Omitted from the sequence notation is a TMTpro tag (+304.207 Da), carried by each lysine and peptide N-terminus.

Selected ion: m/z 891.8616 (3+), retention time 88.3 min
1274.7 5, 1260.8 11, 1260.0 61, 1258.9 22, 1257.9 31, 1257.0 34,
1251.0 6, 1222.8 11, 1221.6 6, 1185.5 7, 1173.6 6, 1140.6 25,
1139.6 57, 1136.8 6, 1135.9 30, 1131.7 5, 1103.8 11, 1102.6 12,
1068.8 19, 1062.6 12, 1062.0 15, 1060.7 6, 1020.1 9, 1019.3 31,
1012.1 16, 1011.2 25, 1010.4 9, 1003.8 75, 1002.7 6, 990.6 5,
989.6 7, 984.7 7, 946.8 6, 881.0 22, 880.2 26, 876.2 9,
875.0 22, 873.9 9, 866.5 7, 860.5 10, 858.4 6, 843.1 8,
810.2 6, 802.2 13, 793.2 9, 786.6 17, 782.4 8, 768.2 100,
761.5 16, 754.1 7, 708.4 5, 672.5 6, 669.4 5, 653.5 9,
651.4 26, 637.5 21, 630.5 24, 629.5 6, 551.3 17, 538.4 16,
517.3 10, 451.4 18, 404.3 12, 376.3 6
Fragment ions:
451.4	y1
538.4	y2
653.5	y3
782.4	y4
1139.6	y7
786.6	y8++
843.1	y9++
1062.0	y13++
1135.9	y14++
404.3	b1
551.3	b2
989.6	b6
1102.6	b7
768.2	b8++
946.8	b11++
1011.2	b12++
1068.8	b13++
630.5	b3-H2O
376.3	a1
990.6	b6 13C
1140.6	y7 13C
Likeliest peptide: VFPNQVLKPFLEDSK
ID confidence: very strong, 99%
Modifications: only the fixed ones | Precursor error: -3.5 ppm | Backbone bonds with an ion: 9 of 14 | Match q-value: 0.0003 | Protein match: Large ribosomal subunit protein uL10m (MRPL10, Q7Z7H8) | Location: 125-139 | Species: Homo sapiens | Order taken from the database: P3-V6, P9-L11

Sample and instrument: The sample analysed here came from Homo sapiens. The sample: strain: HEK293T; material: cultured cells; extract: AHA-labelled newly synthesized proteins, streptavidin enrichment. Enzyme used for proteolysis: trypsin. The spectra come from Orbitrap Fusion Lumos, and fragmentation was by CID. Expect fragment mass errors of up to 0.5 m/z.